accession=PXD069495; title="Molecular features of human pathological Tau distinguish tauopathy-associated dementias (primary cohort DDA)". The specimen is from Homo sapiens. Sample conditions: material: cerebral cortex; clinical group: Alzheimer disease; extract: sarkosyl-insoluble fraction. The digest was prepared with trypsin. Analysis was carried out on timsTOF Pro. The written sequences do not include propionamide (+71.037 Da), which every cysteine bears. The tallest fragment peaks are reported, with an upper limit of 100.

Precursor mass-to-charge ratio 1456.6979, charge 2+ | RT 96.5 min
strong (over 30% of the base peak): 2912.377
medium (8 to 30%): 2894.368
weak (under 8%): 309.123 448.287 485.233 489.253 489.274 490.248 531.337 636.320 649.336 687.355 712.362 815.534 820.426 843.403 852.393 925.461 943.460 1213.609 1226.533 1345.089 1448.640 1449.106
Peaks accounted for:
y(4)+ 489.25
y(5)+ 636.32
y(7)+ 852.39
y(10)+ 1226.53
b(4)+ 485.23
b(6)+ 712.36
b(7)+ 843.40
b(11)+ 1213.61
b(8)-NH3+ 925.46
p+ 2912.38
Best hit: QQDLNIMVLASSSTVVMQDESFPACK
Confidence in the match: 90%
Modified residues: only the fixed ones
Molecular formula: C123H202N32O43S3
Mass error: +1.6 ppm
Share of listed intensity explained: 80%
Backbone bonds with an ion: 8 of 25
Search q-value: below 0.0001
Protein: Microtubule-associated protein 1B (MAP1B, P46821)
Protein positions: 2440-2465
Organism: Homo sapiens
Measured neutral mass: 2911.381 Da
Residues whose order the peaks leave open: Q1-L4, N5-I6, V8-S11, S12-V16, M17-D19, E20-S21, P23-K26